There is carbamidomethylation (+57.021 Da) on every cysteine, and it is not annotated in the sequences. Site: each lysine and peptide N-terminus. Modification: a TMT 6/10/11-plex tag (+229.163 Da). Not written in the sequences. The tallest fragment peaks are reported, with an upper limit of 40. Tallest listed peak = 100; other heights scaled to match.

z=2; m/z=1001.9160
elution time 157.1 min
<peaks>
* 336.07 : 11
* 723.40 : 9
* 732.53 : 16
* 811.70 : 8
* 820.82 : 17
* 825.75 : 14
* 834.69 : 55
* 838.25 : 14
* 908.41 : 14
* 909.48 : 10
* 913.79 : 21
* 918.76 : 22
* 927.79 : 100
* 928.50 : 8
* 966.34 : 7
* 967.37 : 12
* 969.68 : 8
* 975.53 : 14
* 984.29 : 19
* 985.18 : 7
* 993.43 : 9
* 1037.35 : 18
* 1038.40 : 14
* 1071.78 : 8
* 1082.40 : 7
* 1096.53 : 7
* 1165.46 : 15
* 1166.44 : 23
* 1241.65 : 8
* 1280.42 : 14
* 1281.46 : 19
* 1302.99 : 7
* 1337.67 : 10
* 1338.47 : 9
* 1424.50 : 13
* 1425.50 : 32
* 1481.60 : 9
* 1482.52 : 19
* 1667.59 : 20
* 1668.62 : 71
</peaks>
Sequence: FEGNCAEQDGSGWWM
Match probability: 99%
Modifications: only the fixed ones; Monoisotopic mass: 2001.8188 Da; Precursor mass error: -0.7 ppm; Explained intensity: 27%; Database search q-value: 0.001; Neutral mass: 2001.817 Da; Termini: one end was not made by the enzyme; Stretches of unproven order: F1-C5, G10-S11, W14-M15
Explained peaks: y(2) at 336.07; y(6) at 723.40; y(7) at 838.25; b(6) at 908.41; b(6) isotope at 909.48; y(8) at 966.34; b(7) at 1037.35; b(7) isotope at 1038.40; b(8) at 1165.46; y(10) at 1166.44; b(9) at 1280.42; b(11) at 1424.50; b(12) at 1481.60; b(13) at 1667.59

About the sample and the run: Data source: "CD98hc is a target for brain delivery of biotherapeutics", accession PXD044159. The origin of the sample is Homo sapiens. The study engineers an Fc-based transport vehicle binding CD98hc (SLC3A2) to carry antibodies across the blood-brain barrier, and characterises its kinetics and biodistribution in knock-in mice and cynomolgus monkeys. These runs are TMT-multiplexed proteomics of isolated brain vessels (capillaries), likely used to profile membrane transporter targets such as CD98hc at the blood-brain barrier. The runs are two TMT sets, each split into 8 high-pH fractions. Cleaved with trypsin. MS/MS on Orbitrap Fusion, fragmentation by CID. Fragment m/z values are accurate only to about 0.5.